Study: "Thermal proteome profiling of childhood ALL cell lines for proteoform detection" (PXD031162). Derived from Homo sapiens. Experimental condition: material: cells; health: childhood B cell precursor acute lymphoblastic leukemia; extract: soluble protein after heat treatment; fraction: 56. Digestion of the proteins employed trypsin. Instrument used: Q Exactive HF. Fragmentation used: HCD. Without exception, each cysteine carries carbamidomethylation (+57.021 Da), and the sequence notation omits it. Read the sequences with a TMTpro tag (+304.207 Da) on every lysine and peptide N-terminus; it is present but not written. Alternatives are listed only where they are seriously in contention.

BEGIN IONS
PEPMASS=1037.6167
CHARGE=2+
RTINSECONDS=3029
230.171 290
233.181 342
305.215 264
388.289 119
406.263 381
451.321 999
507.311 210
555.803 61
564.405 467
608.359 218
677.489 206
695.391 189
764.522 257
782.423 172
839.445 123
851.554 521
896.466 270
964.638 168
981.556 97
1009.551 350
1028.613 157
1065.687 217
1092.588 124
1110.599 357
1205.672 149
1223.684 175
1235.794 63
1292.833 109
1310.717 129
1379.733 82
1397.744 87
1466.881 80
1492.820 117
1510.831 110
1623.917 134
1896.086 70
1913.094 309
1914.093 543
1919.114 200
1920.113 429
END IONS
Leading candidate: TTTSSGGLTISSLLK - 99%
Modifications: only the fixed ones; Chemical formula: C78[13C]14H162N18[15N]4O30; Calculated monoisotopic mass: 2073.2178 Da; Mass error: +0.5 ppm; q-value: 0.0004; Source protein: Vacuolar protein sorting-associated protein 53 homolog (VPS53, Q5VIR6); Position in protein: 520-534; Organism: Homo sapiens; Neutral mass: 2073.219 Da; Residues whose order the peaks leave open: none
Fragment ions: [(305.215, "cleaved tag"), (406.263, "b1"), (451.321, "y1"), (507.311, "b2"), (564.405, "y2"), (608.359, "b3"), (677.489, "y3"), (695.391, "b4"), (764.522, "y4"), (782.423, "b5"), (839.445, "b6"), (851.554, "y5"), (896.466, "b7"), (964.638, "y6"), (981.556, "a8"), (1009.551, "b8"), (1028.613, "precursor-H2O^2"), (1065.687, "y7"), (1092.588, "b9-H2O"), (1110.599, "b9"), (1205.672, "b10-H2O"), (1223.684, "b10"), (1235.794, "y9"), (1310.717, "b11"), (1379.733, "b12-H2O"), (1397.744, "b12"), (1466.881, "y12"), (1492.820, "b13-H2O"), (1510.831, "b13"), (1623.917, "b14")]